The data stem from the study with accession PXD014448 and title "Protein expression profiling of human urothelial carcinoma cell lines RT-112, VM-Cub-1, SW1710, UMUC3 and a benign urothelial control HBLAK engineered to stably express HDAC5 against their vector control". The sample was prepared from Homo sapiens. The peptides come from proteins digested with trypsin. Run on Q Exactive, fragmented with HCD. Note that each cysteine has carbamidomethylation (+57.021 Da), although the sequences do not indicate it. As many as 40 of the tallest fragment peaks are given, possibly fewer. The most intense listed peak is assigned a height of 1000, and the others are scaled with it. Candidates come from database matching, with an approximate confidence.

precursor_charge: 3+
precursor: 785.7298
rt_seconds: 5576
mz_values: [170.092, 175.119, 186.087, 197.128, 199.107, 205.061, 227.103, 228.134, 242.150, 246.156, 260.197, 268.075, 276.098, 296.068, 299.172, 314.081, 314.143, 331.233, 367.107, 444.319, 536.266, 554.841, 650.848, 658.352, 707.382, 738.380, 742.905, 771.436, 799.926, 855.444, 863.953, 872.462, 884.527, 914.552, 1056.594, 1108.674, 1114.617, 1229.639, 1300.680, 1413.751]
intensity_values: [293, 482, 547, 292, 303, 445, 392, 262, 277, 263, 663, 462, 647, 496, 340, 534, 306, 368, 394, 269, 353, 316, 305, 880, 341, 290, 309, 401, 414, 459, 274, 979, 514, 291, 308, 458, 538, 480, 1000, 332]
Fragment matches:
y2 +LK: 260.197
y3 +A: 331.233
y4 +L: 444.319
y8: 914.552
y10 +AE: 1114.617
y11 +D: 1229.639
y12 +A: 1300.680
y12 2+: 650.848
y13 +I: 1413.751
y13 2+: 707.382
y14 2+ +A: 742.905
y15 2+ +N: 799.926
y16 2+ +Q: 863.953
y16-NH3 2+: 855.444
b2-NH3: 314.081
internal-ANL: 299.172
internal-QNA: 314.143
Shortlist: {"[+42.0106]-QCANLQNAIADAEQRGELALK": "80%"}
Observed mass: 2354.168 Da